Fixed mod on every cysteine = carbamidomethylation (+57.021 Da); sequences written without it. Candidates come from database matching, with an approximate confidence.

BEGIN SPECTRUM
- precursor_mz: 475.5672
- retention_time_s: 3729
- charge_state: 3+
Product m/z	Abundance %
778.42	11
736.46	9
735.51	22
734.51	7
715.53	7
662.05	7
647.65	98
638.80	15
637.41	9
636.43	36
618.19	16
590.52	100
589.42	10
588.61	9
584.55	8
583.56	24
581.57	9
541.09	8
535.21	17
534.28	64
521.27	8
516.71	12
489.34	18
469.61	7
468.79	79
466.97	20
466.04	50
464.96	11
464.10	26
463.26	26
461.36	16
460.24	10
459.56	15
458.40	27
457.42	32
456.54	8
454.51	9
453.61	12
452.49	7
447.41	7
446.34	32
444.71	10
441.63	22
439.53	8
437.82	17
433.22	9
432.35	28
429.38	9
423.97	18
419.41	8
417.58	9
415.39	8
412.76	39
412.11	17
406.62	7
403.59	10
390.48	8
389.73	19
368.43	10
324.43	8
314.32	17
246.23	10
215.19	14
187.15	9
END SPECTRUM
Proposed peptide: VDEFVGMLDMLR
Assignment confidence: secure
Lower-ranked matches: none
Molecular formula: C62H101N15O19S2 | Calculated monoisotopic mass: 1423.6840 Da | Mass error: -2.9 ppm | Cleavages seen: 5 of 11 | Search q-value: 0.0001 | Protein: Biogenesis of lysosome-related organelles complex 1 subunit 4 (BLOC1S4, Q9NUP1) | Species: Homo sapiens | Residues whose order the peaks leave open: V1-D2, E3-V5, G6-M7, M10-R12
Matched peaks: y(3) (419.41) | y(4) (534.28) | y(5) (647.65) | b(2) (215.19) | b(5) (590.52) | b(8)²⁺ (446.34) | b(6)²⁺ or y(5)²⁺ (324.43) | b(7) or y(6) (778.42) | y(4) iso1 (535.21)

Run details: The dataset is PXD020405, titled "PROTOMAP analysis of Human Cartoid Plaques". The sample material stems from Homo sapiens. Recorded for this sample: material: carotid atherosclerotic plaque tissue; clinical group: carotid atherosclerosis; method: SDS-PAGE in-gel tryptic digest, label-free LC-MS/MS; fraction: gel band 5. The protease used was trypsin. Fragmented using CID. Expect fragment mass errors of up to 0.5 m/z.